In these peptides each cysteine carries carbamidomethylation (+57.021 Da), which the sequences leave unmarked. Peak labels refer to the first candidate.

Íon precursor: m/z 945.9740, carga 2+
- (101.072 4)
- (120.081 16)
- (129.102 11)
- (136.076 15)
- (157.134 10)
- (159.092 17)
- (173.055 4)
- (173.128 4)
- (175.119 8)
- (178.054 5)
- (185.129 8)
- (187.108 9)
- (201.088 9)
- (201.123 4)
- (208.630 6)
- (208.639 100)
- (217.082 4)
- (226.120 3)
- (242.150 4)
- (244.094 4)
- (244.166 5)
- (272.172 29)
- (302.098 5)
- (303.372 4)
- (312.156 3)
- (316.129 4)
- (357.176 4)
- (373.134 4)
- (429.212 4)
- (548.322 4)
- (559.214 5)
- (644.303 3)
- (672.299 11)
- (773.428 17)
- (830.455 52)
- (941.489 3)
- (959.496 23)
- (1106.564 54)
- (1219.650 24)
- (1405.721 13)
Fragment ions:
- 175.12: y_1
- 272.17: y_2
- 548.32: y_4
- 773.43: y_7
- 830.46: y_8
- 959.50: y_9
- 1106.56: y_10
- 1219.65: y_11
- 1405.72: y_12
- 185.13: b_2
- 242.15: b_3
- 357.18: b_4
- 672.30: b_6
- 941.49: y_9-H2O
- 157.13: a_2
- 644.30: a_6
- 173.06: int. GD
- 226.12: int. PGA
- 244.09: int. AGD
- 302.10: int. GDE
- 316.13: int. EW
- 373.13: int. AGDE
- 429.21: int. EWL
- 120.08: Imm-F
- 136.08: Imm-Y
- 159.09: Imm-W
Leading candidate: IAGDEWLFEGPGAYIPR
Certainty: near certain, 99%
Other possibilities: none in contention
PTMs: none; Chemical formula: C89H127N21O25; Precursor mass error: +1.2 ppm; Precursor neutral mass: 1889.933 Da

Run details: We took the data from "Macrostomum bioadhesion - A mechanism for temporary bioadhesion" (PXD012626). Species sampled: Macrostomum lignano. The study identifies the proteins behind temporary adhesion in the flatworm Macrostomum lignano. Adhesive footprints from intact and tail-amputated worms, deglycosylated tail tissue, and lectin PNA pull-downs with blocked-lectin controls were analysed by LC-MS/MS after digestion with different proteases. Experimental condition: strain: DV1; material: tail tissue; extract: deglycosylated. The protease here was trypsin. Acquisition details: instrument Q Exactive, fragmentation HCD.